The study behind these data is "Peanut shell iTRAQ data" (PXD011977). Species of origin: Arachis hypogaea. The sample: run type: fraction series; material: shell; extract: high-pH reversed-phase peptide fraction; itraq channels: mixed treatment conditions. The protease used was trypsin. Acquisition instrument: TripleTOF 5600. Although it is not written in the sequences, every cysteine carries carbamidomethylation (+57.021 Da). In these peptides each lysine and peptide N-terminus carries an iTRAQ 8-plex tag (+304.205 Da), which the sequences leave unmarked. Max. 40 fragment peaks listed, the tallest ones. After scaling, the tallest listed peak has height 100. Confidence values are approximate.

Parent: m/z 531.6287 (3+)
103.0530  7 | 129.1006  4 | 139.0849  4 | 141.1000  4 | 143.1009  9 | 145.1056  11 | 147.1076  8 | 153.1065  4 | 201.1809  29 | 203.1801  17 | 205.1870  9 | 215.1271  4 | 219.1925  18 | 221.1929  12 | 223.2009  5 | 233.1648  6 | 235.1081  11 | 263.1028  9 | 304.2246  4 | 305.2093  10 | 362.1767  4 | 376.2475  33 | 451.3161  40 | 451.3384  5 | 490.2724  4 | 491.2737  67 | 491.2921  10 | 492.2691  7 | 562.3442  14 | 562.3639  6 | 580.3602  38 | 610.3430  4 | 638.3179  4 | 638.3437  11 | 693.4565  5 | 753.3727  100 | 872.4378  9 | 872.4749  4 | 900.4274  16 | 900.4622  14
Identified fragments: y1 (451.3161), y2 (580.3602), b1 (376.2475), b2 (491.2737), b3 (638.3437), b4 (753.3727), b5 (900.4274), y2-H2O (562.3442), a3 (610.3430), a5 (872.4378), DF-CO internal (235.1081), DF internal (263.1028), intact tag (305.2093)
Putative peptide: ADFDFLEK (confidence 99%)
Modifications: only the fixed ones
Error: -4.1 ppm
Matched intensity: 62%
Bond coverage: 7 of 7
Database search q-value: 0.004